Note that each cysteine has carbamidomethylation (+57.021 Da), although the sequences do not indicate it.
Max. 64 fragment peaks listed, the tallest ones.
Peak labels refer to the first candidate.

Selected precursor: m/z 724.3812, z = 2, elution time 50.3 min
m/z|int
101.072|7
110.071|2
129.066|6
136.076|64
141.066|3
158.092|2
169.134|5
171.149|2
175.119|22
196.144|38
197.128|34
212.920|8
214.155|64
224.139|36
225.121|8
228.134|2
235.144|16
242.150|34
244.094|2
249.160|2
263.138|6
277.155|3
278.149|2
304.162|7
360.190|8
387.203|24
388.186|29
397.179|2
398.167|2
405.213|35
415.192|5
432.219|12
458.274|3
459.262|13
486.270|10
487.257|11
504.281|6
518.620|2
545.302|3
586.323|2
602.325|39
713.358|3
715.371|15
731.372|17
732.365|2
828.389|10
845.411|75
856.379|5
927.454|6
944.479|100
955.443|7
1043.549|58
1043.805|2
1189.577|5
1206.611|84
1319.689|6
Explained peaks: 101.07: a1, 136.08: imm. Y, 158.09: y1-NH3, 175.12: y1, 214.16: a2, 224.14: b2-H2O, 225.12: b2-NH3, 235.14: internal-YV-CO, 242.15: b2, 244.09: internal-NE, 249.16: internal-LY-CO, 263.14: internal-YV, 277.16: internal-LY, 304.16: y2, 387.20: b3-H2O, 388.19: b3-NH3, 405.21: b3, 415.19: y3-NH3, 432.22: y3, 486.27: b4-H2O, 487.26: b4-NH3, 504.28: b4, 545.30: y4, 586.32: b5-NH3, 602.33: y5, 713.36: y6-H2O, 715.37: precursor-H2O²⁺, 731.37: y6, 828.39: y7-NH3, 845.41: y7, 927.45: y8-NH3, 944.48: y8, 1043.55: y9, 1189.58: y10-NH3, 1206.61: y10, 1319.69: y11
Candidate peptides:
1. QLYVVNEGIQER 0.99
PTMs: none
Calculated monoisotopic mass: 1446.7467 Da
Share of listed intensity explained: 85%
Backbone bonds with an ion: 11 of 11
Precursor neutral mass: 1446.748 Da
Order not fixed by the main ion series: none

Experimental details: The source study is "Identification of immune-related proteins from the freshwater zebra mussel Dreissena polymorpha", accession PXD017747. organism=Dreissena polymorpha. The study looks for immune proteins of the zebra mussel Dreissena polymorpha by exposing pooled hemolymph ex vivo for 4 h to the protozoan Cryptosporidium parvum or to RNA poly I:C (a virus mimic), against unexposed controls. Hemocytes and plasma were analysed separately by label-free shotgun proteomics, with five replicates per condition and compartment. The protein sample was treated with trypsin for digestion. Recorded on Q Exactive HF.